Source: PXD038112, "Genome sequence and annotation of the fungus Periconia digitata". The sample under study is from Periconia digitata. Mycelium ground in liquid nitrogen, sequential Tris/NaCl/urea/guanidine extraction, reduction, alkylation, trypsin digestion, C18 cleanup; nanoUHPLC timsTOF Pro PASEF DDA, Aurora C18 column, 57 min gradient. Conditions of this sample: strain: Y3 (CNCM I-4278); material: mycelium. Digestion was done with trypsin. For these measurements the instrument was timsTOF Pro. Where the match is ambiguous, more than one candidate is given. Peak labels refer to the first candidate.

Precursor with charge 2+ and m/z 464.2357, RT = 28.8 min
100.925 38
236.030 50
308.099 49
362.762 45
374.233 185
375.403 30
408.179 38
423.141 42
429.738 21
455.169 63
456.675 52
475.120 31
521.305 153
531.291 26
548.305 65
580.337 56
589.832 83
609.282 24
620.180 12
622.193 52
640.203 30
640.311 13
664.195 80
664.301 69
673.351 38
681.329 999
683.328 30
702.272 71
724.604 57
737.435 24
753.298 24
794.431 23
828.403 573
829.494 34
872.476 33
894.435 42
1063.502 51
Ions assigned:
374.233: y4
521.305: y5
664.301: y6-NH3
681.329: y6
828.403: y7
First choice: VFC[+57.0215]FLGGK
Confidence: 98%
Competing matches: n/a
PTMs: carbamidomethylation on C3 | Monoisotopic mass: 926.4684 Da | Precursor mass error: -12.5 ppm | Cleavages seen: 4 of 7 | From protein: tyrosinase (PDIGIT_LOCUS11558, A0A9W4ULZ7) | Position in protein: 602-609